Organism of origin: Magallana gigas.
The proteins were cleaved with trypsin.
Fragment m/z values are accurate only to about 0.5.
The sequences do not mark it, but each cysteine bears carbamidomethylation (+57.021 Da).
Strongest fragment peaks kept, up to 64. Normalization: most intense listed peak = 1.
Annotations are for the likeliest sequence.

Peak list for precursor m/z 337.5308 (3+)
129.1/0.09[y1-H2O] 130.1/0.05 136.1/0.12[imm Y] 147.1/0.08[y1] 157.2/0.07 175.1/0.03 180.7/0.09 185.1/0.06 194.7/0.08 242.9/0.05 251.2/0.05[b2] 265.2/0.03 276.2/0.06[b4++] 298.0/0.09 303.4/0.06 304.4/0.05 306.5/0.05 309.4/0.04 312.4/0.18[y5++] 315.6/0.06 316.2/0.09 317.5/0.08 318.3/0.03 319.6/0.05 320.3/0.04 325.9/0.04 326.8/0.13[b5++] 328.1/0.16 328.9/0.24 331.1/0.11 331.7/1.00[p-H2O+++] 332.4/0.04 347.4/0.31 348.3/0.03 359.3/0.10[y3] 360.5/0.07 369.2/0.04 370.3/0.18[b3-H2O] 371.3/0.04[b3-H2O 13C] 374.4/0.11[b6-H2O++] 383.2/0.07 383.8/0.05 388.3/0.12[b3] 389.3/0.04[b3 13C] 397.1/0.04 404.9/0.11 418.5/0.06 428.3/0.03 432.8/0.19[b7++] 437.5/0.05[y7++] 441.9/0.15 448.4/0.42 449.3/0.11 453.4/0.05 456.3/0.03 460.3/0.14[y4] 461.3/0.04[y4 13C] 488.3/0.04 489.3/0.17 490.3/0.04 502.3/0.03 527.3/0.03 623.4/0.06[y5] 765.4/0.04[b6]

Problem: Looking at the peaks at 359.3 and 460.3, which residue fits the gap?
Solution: Observed 101.0, residue mass 101.0, matched to threonine (T).

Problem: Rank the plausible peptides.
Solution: HLHYTIVK, almost certain